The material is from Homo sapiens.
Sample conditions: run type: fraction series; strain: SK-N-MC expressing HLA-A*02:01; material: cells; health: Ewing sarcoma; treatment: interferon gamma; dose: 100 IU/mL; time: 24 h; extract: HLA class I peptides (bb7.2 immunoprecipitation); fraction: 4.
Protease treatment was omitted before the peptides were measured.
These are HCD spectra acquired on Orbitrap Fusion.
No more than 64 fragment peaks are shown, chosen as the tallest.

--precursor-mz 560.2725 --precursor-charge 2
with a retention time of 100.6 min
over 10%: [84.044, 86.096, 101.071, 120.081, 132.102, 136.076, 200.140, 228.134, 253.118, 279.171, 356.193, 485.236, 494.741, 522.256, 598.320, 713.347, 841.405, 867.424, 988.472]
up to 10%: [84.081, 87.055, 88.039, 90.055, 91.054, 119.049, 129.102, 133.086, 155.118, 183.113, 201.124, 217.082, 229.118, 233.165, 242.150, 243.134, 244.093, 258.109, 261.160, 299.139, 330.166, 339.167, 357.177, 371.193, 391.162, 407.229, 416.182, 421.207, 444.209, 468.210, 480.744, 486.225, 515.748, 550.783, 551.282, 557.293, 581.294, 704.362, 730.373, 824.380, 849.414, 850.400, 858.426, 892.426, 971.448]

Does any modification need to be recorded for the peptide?
No, there is none to report.

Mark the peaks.
90.06 → y1 +A
253.12 → y2 +Y
416.18 → y3 +Y
228.13 → b2 +NI
444.21 → b4 +SE
557.29 → b5 +L
704.36 → b6 +F
867.42 → b7 +Y
849.41 → b7-18
850.40 → b7-17
87.06 → a1
200.14 → a2
183.11 → internal-IS-18
201.12 → internal-IS
217.08 → internal-SE
233.17 → internal-LF-28
243.13 → internal-EL
261.16 → internal-LF
330.17 → internal-ISE
84.04 → imm(E-18)
86.10 → imm(L/I)
120.08 → imm(F)
136.08 → imm(Y)

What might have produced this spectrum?
NISELFYYA [very likely] / NIESLFYYA [long shot]
Looks chimeric with: NLQELDQFL, charge 2, m/z 560.29; its peaks: y1 132.10, y2 279.17, b3 356.19, y3 407.23, b4 485.24, y4 522.26, b5 598.32, b6 713.35, b7 841.41, b8 988.47